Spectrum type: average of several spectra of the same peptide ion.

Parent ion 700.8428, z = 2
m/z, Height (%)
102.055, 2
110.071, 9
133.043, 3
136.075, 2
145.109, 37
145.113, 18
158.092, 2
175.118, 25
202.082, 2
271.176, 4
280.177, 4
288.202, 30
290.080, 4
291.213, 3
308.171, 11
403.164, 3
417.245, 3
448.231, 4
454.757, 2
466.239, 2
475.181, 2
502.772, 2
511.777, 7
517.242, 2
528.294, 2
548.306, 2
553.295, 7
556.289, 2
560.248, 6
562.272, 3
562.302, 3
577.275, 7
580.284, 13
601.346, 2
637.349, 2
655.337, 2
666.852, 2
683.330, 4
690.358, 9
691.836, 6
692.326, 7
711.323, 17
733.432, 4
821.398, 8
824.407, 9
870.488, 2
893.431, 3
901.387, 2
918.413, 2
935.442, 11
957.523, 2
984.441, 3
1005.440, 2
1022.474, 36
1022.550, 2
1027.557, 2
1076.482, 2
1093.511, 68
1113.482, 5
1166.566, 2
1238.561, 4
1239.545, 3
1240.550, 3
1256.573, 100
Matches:
1. [iTRAQ4plex]-YASNMLC[Carbamidomethyl]ELR, probability 0.99
Monoisotopic mass: 1399.6710 Da; Bond coverage: 9 of 9; Order not shown by the fragments: none
Ion assignments: 102.055 (imm E); 133.043 (imm C(cam)); 136.075 (imm Y); 145.109 (intact tag); 158.092 (y(1)-NH3+); 175.118 (y(1)+); 202.082 (internal-SN); 271.176 (y(2)-NH3+); 280.177 (a(1)+); 288.202 (y(2)+); 290.080 (internal-C[Carbamidomethyl]E); 308.171 (b(1)+); 403.164 (internal-LC[Carbamidomethyl]E); 417.245 (y(3)+); 448.231 (b(3)-H2O+); 466.239 (b(3)+); 560.248 (y(4)-NH3+); 562.272 (b(4)-H2O+); 577.275 (y(4)+); 580.284 (b(4)+); 683.330 (a(5)+); 690.358 (y(5)+); 691.836 (p-H2O++); 692.326 (p-NH3++); 711.323 (b(5)+); 821.398 (y(6)+); 824.407 (b(6)+); 918.413 (y(7)-NH3+); 935.442 (y(7)+); 984.441 (b(7)+); 1005.440 (y(8)-NH3+); 1022.474 (y(8)+); 1076.482 (y(9)-NH3+); 1093.511 (y(9)+); 1113.482 (b(8)+)

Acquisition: Sample: Plasmodium falciparum. Fragmentation: HCD.